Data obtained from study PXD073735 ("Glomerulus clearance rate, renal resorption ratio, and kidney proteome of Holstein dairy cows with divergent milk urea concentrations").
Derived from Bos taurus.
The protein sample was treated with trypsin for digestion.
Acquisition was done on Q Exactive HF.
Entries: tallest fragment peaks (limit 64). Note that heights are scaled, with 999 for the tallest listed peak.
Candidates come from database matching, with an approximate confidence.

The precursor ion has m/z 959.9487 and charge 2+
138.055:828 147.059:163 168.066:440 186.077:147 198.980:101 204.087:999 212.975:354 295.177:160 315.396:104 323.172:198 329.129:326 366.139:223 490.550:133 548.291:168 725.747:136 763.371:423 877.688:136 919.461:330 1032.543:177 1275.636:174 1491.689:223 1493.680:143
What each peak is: b3 = 329.129 | y4 = 548.291 | y7 = 763.371 | y9 = 919.461 | y10 = 1032.543 | y12 = 1275.636 | y14 = 1491.689
Top candidate: GPC(pam)VSENELGVGGTSQWK
Assignment confidence: 0.90
Modifications: propionamide on C3 | Formula: C81H127N23O29S | Mass error: -3.2 ppm | Intensity explained: 30% | Bonds covered: 7 of 17 | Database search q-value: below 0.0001 | Source protein: Protein transport protein Sec23B (SEC23B, Q3SZN2) | Taxon: Bos taurus | Neutral mass: 1917.883 Da